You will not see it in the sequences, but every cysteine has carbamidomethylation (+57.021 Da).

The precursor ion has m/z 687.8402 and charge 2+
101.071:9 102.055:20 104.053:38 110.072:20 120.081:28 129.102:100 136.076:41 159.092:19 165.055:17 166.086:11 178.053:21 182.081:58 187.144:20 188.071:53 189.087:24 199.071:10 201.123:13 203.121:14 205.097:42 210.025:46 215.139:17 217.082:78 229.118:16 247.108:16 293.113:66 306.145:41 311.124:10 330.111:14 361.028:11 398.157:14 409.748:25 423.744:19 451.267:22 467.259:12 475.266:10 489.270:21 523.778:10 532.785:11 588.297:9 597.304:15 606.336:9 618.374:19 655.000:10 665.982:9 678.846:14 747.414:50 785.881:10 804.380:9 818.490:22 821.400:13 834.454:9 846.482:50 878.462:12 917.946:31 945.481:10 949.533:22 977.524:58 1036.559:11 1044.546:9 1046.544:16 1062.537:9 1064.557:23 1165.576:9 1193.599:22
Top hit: SRKFVEVMSEY - confident
Mods: none | Molecular formula: C61H95N15O19S | Mass error: +0.7 ppm | Backbone bonds with an ion: 6 of 10 | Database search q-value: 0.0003 | Protein's organism: Homo sapiens | Neutral mass: 1373.666 Da | Order taken from the database: S1-V5
Peaks accounted for:
101.071 9 none
102.055 20 imm E
104.053 38 imm M
110.072 20 none
120.081 28 imm F
129.102 100 none
136.076 41 imm Y
159.092 19 none
165.055 17 none
166.086 11 none
178.053 21 none
182.081 58 y1
187.144 20 none
188.071 53 none
189.087 24 none
199.071 10 none
201.123 13 none
203.121 14 none
205.097 42 none
210.025 46 none
215.139 17 none
217.082 78 none
229.118 16 none
247.108 16 none
293.113 66 y2-H2O
306.145 41 none
311.124 10 y2
330.111 14 none
361.028 11 none
398.157 14 y3
409.748 25 none
423.744 19 b7^2+
451.267 22 none
467.259 12 none
475.266 10 none
489.270 21 b8^2+
523.778 10 b9-H2O^2+
532.785 11 b9^2+
588.297 9 b10-H2O^2+
597.304 15 b10^2+
606.336 9 none
618.374 19 b5
655.000 10 none
665.982 9 none
678.846 14 none
747.414 50 b6
785.881 10 none
804.380 9 none
818.490 22 a7
821.400 13 none
834.454 9 none
846.482 50 b7
878.462 12 none
917.946 31 none
945.481 10 none
949.533 22 a8
977.524 58 b8
1036.559 11 a9
1044.546 9 none
1046.544 16 b9-H2O
1062.537 9 none
1064.557 23 b9
1165.576 9 none
1193.599 22 b10

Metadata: Species: Homo sapiens. Conditions of this sample: material: prefrontal cortex, sarkosyl-insoluble filament extract; clinical group: FTLD-TDP type C; extract: sarkosyl-insoluble, chymotrypsin digest; fraction: 3. The digesting enzyme was chymotrypsin. Mass spectrometer: Q Exactive Plus. Fragmentation method: HCD.